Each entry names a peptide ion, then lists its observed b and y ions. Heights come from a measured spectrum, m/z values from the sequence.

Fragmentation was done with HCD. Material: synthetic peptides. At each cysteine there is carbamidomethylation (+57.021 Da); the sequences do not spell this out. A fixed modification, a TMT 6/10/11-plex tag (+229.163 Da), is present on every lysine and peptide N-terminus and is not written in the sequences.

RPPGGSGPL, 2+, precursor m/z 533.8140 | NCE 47
229.1547	100	y2
286.1761	12	y3
347.7135	5	b5^2
386.2713	40	b1
391.2296	11	b6^2
419.7403	12	b7^2
468.2667	6	b8^2
584.3038	16	y7
681.3566	41	y8
694.4198	4	b5
781.4518	6	b6
838.4733	18	b7

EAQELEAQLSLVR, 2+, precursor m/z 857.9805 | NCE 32
175.1190	87	y1
274.1874	10	y2
359.2128	100	b1
387.2714	7	y3
430.2499	50	b2
474.3035	15	y4
558.3085	52	b3
587.3875	11	y5
687.3511	75	b4
715.4461	15	y6
786.4832	76	y7
800.4351	51	b5
915.5258	38	y8
929.4777	95	b6
1000.5148	46	b7
1028.6099	57	y9
1128.5735	42	b8
1157.6525	50	y10
1241.6575	31	b9
1285.7111	45	y11
1328.6896	22	b10
1356.7482	91	y12
1441.7736	6	b11
1540.8420	36	b12

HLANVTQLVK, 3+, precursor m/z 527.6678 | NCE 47
184.1182	5	b1^2
240.6602	21	b2^2
276.1788	22	b3^2
333.2003	39	b4^2
367.2291	100	b1
376.2757	65	y1
382.7345	4	b5^2
475.3441	56	y2
480.3132	47	b2
551.3503	38	b3
588.4282	22	y3
665.3932	59	b4
716.4868	6	y4
764.4617	6	b5
817.5345	2	y5
865.5093	2	b6

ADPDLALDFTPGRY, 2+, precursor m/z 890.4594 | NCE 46
182.0812	2	y1
301.2073	34	b1
338.1823	4	y2
395.2037	5	y3
416.2343	100	b2
492.2565	16	y4
513.2870	1	b3
593.3042	2	y5
628.3140	42	b4
740.3726	17	y6
741.3980	14	b5
812.4351	9	b6
855.3995	1	y7
925.5192	1	b7
1039.5208	1	y9
1040.5461	5	b8
1152.6047	3	y10
1364.6844	2	y12

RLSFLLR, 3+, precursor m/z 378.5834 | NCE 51
175.1190	100	y1
193.6393	26	b1^2
250.1813	6	b2^2
288.2030	26	y2
293.6974	9	b3^2
386.2713	8	b1
401.2871	13	y3
499.3554	2	b2
586.3874	5	b3
635.3875	5	y5
748.4716	1	y6

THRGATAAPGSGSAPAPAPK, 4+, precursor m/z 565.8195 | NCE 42
237.1679	19	y2^2
272.6864	1	y3^2
321.2128	9	y4^2
331.2179	1	b1
376.2757	16	y1
427.2457	2	b6^2
462.7643	10	b7^2
473.3285	100	y2
484.2923	8	y8^2
498.2828	34	b8^2
544.3656	10	y3
546.8092	3	b9^2
575.3199	16	b10^2
618.8359	8	b11^2
633.3562	3	y12^2
641.4184	25	y4
647.3467	20	b12^2
668.8748	2	y13^2
690.8627	24	b13^2
726.3813	12	b14^2
774.9077	1	b15^2
809.5082	3	y6
924.5213	2	b7
967.5774	5	y8
995.5584	9	b8

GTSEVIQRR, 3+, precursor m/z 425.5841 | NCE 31
166.1137	3	y2^2
175.1190	58	y1
230.1430	4	y3^2
286.6850	4	y4^2
287.1917	2	b1
336.2192	44	y5^2
388.2393	13	b2
400.7405	3	y6^2
444.2565	5	y7^2
459.2786	9	y3
475.2714	27	b3
494.7803	5	y8^2
550.8167	19	b8^2
604.3140	100	b4
703.3824	60	b5
816.4664	6	b6
944.5250	3	b7

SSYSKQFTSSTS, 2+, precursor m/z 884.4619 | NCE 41
106.0499	2	y1
207.0975	6	y2
317.2022	52	b1
404.2343	62	b2
567.2976	60	b3
570.3267	100	b6^2
643.8609	67	b7^2
654.3297	60	b4
694.3847	58	b8^2
737.9008	43	b9^2
781.4167	19	b10^2
831.9406	7	b11^2
1011.5875	12	b5
1114.5941	23	y8
1139.6461	16	b6
1201.6262	22	y9
1364.6896	9	y10
1451.7216	9	y11

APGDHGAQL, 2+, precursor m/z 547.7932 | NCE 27
260.1605	10	y2
301.2073	6	b1
331.1976	2	y3
354.1873	8	b5^2
382.6981	23	b6^2
388.2191	3	y4
418.2166	46	b7^2
482.2459	100	b8^2
525.2780	8	y5
570.3085	10	b4
707.3674	8	b5
764.3889	3	b6
794.3792	3	y8
835.4260	8	b7

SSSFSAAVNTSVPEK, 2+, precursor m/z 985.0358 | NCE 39
317.2022	10	b1
376.2757	37	y1
404.2343	10	b2
491.2663	15	b3
505.3183	4	y2
602.3711	100	y3
638.3347	14	b4
701.4395	7	y4
725.3668	19	b5
788.4716	5	y5
796.4039	22	b6
867.4410	27	b7
889.5192	3	y6
966.5094	13	b8
1003.5621	4	y7
1080.5522	6	b9
1102.6306	2	y8
1173.6677	1	y9
1181.6000	3	b10
1268.6320	4	b11
1367.7004	2	b12

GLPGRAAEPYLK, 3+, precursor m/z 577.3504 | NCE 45
287.1917	56	b1
355.7292	24	b5^2
376.2757	69	y1
391.2477	4	b6^2
400.2757	100	b2
426.7663	6	b7^2
489.3598	48	y2
491.2876	18	b8^2
497.3285	3	b3
539.8140	9	b9^2
554.3500	16	b4
621.3456	5	b10^2
652.4232	25	y3
665.8876	4	y10^2
677.8876	1	b11^2
710.4510	2	b5
749.4759	49	y4
852.5253	2	b7
878.5185	4	y5
949.5556	3	y6
981.5679	6	b8
1020.5927	3	y7
1078.6206	1	b9
1241.6840	2	b10